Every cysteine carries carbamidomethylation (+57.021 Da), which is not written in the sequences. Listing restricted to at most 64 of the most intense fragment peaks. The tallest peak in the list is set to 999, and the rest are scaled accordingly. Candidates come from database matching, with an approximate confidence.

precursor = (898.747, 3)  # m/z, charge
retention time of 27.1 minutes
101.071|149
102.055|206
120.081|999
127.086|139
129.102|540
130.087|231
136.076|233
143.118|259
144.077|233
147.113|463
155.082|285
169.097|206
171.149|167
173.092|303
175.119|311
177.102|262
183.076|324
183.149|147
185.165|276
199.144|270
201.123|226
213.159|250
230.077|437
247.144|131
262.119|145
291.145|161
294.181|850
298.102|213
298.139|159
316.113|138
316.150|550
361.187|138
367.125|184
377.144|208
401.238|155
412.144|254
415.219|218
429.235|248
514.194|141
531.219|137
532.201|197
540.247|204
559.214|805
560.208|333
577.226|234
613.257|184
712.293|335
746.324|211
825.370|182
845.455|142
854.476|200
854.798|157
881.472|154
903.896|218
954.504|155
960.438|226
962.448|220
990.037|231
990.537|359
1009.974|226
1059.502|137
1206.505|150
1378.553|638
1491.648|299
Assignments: 147.11 is y1 +K | 294.18 is y2 +F | 540.25 is y4 +MD | 712.29 is y6 +GD | 825.37 is y7 +L | 962.45 is y8 +H | 1206.51 is y10 +ED | 1378.55 is y12 +GD | 1491.65 is y13 +L | 746.32 is y13++ | 903.90 is y16++ +SDI | 960.44 is y17++ +L | 1009.97 is y18++ +V | 1059.50 is y19++ +V | 316.11 is b3 +EAD | 577.23 is b5 +NF | 129.10 is y1-H2O | 130.09 is y1-NH3 | 262.12 is y4-NH3++ | 183.08 is b2-H2O | 298.10 is b3-H2O | 412.14 is b4-H2O | 559.21 is b5-H2O | 102.06 is a1 | 173.09 is a2 | 171.15 is internal VV-CO | 185.17 is internal VL-CO | 199.14 is internal VV | 201.12 is internal LS | 213.16 is internal VL | 230.08 is internal DN | 247.14 is internal FV | 298.14 is internal LSD-H2O | 316.15 is internal LSD | 361.19 is internal NFV | 377.14 is internal DNF | 415.22 is internal VLSD | 429.24 is internal LSDI | 120.08 is immonium F
Plausible peptides:
- EADNFVVLSDILGDEDHLGDMDFK: firm
Modifications: none | Bonds covered: 14 of 23 | Precursor neutral mass: 2693.219 Da | Order not fixed by the main ion series: E1-D3, N4-F5, S9-I11, G13-D14, E15-D16, G19-D20, M21-D22

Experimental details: Enzyme: trypsin. Acquisition: HCD on Q Exactive HF.